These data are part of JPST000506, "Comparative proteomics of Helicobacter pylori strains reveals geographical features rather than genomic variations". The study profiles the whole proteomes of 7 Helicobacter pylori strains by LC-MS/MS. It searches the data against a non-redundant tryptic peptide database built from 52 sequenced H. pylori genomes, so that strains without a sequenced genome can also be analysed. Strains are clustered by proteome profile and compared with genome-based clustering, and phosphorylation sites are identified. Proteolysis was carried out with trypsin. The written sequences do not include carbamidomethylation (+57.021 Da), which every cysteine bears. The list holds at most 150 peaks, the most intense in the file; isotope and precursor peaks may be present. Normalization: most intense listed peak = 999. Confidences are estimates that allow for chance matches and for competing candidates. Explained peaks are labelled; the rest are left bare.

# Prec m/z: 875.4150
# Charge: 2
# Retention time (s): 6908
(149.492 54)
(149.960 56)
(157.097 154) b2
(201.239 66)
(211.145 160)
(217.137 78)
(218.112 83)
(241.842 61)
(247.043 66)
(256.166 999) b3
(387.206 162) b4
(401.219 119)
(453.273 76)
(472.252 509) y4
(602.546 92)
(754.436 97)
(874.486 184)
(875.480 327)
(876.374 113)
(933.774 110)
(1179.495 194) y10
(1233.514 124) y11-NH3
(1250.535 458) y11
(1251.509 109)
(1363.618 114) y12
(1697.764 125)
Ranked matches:
* GVVMIASNYNDNPNNK (90%)
PTMs: none
Cleavages seen: 6 of 15
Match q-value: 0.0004
Protein: CAG pathogenicity island protein 12 (cagT, Q9ZLU5)
Observed mass: 1748.815 Da
Residues whose order the peaks leave open: G1-V2, S7-N12, P13-K16